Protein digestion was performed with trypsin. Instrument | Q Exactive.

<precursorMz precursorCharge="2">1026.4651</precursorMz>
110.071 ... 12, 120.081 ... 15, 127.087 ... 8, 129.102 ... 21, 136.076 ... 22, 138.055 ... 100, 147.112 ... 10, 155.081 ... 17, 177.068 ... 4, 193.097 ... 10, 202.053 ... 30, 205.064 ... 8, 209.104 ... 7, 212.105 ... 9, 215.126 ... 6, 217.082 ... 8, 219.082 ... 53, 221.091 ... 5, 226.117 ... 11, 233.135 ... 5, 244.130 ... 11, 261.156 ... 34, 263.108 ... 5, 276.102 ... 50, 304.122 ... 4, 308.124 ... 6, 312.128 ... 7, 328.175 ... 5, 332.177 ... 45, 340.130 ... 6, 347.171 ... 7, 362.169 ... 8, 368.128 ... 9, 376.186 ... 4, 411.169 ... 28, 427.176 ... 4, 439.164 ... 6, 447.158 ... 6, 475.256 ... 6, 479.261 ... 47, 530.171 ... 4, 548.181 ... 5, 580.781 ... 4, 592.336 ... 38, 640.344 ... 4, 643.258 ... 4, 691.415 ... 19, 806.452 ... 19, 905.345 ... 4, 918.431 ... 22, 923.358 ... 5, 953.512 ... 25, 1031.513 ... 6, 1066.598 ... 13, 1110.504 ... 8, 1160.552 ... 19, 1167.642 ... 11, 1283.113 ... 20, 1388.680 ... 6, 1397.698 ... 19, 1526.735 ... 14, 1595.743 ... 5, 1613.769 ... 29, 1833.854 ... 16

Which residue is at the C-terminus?
Lysine, K.

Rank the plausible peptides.
AM(+15.99)GYSEDDTLFDVLFANK (confident, 99%)

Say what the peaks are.
219.08  b2
276.10  b3
479.26  y4
261.16  y2
1613.77  y14
411.17  a4
953.51  y8
136.08  immonium Y
129.10  y1-18
806.45  y7
691.42  y6
1397.70  y12
155.08  b2-64
1833.85  y16
120.08  immonium F
1526.74  y13
1066.60  y9
1167.64  y10
244.13  y2-17
193.10  internal-GY-28
147.11  y1
368.13  internal-M(+15.99)GY
212.11  b3-64
205.06  internal-M(+15.99)G
217.08  internal-SE
362.17  internal-FDV
308.12  internal-GYS
475.26  internal-LFDV
439.16  b4
1595.74  y14-18
221.09  internal-GY
177.07  internal-M(+15.99)G-28
376.19  internal-LFD

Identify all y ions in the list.
y1, y2, y4, y6, y7, y8, y9, y10, y12, y13, y14 and y16.

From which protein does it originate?
Periplasmic nitrate reductase (napA, A8FLJ3), residues 639 to 656.

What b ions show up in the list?
b2, b3 and b4.